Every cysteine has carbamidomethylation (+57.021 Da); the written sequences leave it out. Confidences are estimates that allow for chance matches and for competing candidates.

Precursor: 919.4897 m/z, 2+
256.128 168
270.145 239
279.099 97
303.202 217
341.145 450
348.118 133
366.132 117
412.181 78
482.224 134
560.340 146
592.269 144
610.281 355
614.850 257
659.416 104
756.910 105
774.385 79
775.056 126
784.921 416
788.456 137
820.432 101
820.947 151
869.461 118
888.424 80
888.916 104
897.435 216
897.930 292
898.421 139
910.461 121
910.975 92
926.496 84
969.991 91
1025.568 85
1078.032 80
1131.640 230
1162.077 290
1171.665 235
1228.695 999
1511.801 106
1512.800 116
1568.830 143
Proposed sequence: unassigned
Precursor neutral mass: 1836.965 Da

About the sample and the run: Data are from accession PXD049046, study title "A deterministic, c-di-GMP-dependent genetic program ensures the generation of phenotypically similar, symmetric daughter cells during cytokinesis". The sample analysed here came from Myxococcus xanthus. Sample conditions: material: cells; treatment: biotin 100 µM and cephalexin 35 µg/ml; time: 4 h; medium: 1% CTT liquid medium; extract: streptavidin enrichment of biotinylated proteins, on-bead tryptic digest. Cleaved with trypsin. Instrument: Orbitrap Exploris 480; fragmentation: HCD.